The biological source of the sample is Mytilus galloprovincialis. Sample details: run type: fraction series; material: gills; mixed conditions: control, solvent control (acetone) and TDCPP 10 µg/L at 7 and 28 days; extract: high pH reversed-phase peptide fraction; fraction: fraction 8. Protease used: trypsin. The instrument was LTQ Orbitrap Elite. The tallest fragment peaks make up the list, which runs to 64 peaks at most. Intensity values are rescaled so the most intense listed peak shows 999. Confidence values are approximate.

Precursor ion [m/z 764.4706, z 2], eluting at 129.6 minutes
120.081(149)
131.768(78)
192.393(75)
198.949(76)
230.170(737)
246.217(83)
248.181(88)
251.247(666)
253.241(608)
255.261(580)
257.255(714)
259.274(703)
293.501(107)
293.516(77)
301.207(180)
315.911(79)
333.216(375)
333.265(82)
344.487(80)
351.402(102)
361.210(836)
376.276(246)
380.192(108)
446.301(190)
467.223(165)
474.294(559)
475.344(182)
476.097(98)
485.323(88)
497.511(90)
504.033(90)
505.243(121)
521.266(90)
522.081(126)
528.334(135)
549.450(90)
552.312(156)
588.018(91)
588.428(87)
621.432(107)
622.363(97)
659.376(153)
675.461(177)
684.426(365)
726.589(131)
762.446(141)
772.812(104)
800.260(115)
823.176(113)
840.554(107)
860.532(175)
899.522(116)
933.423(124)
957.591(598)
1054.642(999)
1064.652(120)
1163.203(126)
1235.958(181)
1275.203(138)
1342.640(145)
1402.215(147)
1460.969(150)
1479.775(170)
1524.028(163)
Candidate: [+229.1629]-MIPPNASLVK[+229.1629], 99%
Modified residues: a TMT 6/10/11-plex tag on the N-terminus and a TMT 6/10/11-plex tag on K10
Formula: C64[13C]8H124N14[15N]2O17S
Error: +0.4 ppm
Intensity explained: 38%
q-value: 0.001
Protein: Dynein light intermediate chain, axonemal (MGAL_10B056931, A0A8B6HSL7)
Protein's organism: Mytilus galloprovincialis
Neutral mass: 1526.927 Da
Explained peaks:
cleaved tag	230.17
a1	333.22
b1	361.21
y1	376.28
int PPNA	380.19
a2	446.30
int PPNAS	467.22
b2	474.29
y2	475.34
y3	588.43
y4	675.46
y6	860.53
y7	957.59
y8	1054.64